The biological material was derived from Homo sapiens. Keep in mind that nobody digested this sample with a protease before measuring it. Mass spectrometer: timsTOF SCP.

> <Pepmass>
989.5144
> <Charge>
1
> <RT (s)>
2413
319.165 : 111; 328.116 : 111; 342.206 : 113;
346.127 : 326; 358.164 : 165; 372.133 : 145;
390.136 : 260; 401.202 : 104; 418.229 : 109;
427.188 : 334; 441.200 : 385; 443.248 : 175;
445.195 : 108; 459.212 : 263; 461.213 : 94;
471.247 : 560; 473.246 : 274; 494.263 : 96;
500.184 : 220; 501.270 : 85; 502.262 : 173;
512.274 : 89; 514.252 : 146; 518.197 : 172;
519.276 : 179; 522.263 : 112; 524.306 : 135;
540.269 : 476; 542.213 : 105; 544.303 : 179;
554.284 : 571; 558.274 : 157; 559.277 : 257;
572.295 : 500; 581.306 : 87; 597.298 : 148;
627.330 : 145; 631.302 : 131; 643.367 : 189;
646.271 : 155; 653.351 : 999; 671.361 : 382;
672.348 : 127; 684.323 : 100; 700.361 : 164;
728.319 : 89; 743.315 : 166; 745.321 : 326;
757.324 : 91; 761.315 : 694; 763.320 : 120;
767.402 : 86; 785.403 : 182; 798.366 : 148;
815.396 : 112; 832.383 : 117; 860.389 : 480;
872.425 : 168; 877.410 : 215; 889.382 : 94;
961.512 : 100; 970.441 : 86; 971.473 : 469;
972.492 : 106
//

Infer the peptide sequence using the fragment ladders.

Since the precursor at m/z 989.5144 has charge 1+, its neutral mass is 988.507 Da.

y ladder as read from the C-terminus, with water plus a proton (19.018) as the base:
y? 319.165: +300.147 = a stretch of undetermined residues
y? 418.229: +99.064 = V
y? 519.276: +101.047 = T
Step from the final y ion to the whole peptide (MH+): 470.24 = a stretch of undetermined residues

In the b series, reading runs from the N-terminus and begins at a proton (1.007):
b? 342.206: +341.199 = a stretch of undetermined residues
b? 471.247: +129.041 = E
b? 572.295: +101.048 = T
b? 671.361: +99.066 = V
b? 785.403: +114.042 = N
b? 872.425: +87.022 = S
Subtracting water and the last b ion from MH+: 99.08 = V

Result: {341.199}ETVNSV, incomplete where a mass is shown.

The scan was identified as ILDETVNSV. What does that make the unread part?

341.199 Da is ILD, whose residues add up to 341.195.
Calculated mass 988.508 Da; observed 988.507 Da.

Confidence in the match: 99%
Peak labels: b6-H2O 653.351, b5-H2O 554.284, b4 471.247, b5 572.295, b6 671.361, y7-H2O 745.321, internal-DET 346.127, internal-LDET 459.212, a6 643.367, b7 785.403, y5 519.276, a5 544.303, a4 443.248, y5-NH3 502.262, b8 872.425, internal-LDE 358.164, y6-NH3 631.302, b3 342.206, y3 319.165, internal-DET-H2O 328.116, y4 418.229, internal-DETV 445.195, parent-NH3 972.492, y4-NH3 401.202, b7-H2O 767.402, y5-H2O 501.270